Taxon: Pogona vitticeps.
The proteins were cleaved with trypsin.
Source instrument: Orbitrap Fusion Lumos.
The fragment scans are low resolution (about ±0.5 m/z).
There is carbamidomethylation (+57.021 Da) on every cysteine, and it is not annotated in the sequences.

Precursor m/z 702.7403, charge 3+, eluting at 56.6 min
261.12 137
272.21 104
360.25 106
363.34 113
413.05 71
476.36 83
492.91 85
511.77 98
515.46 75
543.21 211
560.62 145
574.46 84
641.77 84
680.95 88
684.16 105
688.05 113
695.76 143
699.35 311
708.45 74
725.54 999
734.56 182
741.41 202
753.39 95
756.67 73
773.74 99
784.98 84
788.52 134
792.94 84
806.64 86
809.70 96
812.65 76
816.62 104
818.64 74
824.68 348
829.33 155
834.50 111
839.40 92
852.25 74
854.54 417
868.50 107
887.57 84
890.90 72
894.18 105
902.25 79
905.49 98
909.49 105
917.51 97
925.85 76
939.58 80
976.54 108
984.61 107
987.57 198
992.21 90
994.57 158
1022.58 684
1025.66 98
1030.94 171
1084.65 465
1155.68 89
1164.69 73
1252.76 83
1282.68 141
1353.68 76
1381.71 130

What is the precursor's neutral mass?
Multiplying (m/z − 1.00728) by 3 gives a neutral mass of 2105.199 Da.

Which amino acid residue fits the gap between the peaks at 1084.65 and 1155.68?
A gap of 71.03 fits alanine (A), residue mass 71.04.

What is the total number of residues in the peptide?
19 residues long.

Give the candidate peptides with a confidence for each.
IGPSRTEIPAPYVPIQVIR
Probability correct: 99%
Could also be: none in contention

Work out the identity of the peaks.
| m/z | ion |
|---|---|
| 725.54 | y6+ |
| 1022.58 | b10+ |
| 1084.65 | y9+ |
| 854.54 | b8+ |
| 824.68 | y7+ |
| 543.21 | y9++ |
| 741.41 | b7+ |
| 987.57 | y8+ |
| 560.62 | b11++ |
| 1282.68 | b12+ |
| 1381.71 | b13+ |
| 363.34 | y6++ |
| 511.77 | b10++ |
| 1155.68 | y10+ |
| 806.64 | y7-H2O+ |
| 641.77 | b12++ |
| 1252.76 | y11+ |
| 476.36 | b9++ |
| 515.46 | y4+ |
| 708.45 | y6-NH3+ |
| 413.05 | y7++ |

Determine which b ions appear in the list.
b7, b8, b9, b10, b11, b12 and b13.